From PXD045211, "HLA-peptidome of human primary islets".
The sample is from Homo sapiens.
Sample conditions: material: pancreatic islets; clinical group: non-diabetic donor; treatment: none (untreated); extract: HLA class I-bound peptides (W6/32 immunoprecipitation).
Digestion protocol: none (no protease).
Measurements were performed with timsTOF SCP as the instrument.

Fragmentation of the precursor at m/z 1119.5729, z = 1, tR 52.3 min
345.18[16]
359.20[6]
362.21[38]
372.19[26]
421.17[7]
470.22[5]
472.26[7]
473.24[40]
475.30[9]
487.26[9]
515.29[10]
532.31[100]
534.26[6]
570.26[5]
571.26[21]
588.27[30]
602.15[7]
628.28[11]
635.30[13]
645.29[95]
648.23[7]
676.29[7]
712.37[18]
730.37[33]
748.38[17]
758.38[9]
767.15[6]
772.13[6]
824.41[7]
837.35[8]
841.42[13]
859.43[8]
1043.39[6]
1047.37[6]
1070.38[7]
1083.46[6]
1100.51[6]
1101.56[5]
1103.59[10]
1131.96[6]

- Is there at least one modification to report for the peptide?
  Yes, the peptide has cyclisation to pyroglutamate on the N-terminus.

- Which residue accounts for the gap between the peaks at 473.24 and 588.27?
  The gap comes to 115.03. The residue that fits is aspartate (D), residue mass 115.03.

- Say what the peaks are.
  y(3)+ +TNK at 362.21, y(5)+ +GI at 532.31, y(7)+ +TD at 748.38, b(3)+ +[Gln->pyro-Glu]-QLF at 372.19, b(4)+ +T at 473.24, b(5)+ +D at 588.27, b(6)+ +G at 645.29, b(7)+ +I at 758.38, b(8)+ +T at 859.43, y(5)-NH3+ at 515.29, y(7)-H2O+ at 730.37, b(5)-H2O+ at 570.26, b(6)-NH3+ at 628.28, b(8)-H2O+ at 841.42, parent-H2O+ at 1101.56, internal-FTDG at 421.17

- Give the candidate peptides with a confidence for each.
  * [Gln->pyro-Glu]-QLFTDGITNK (99%)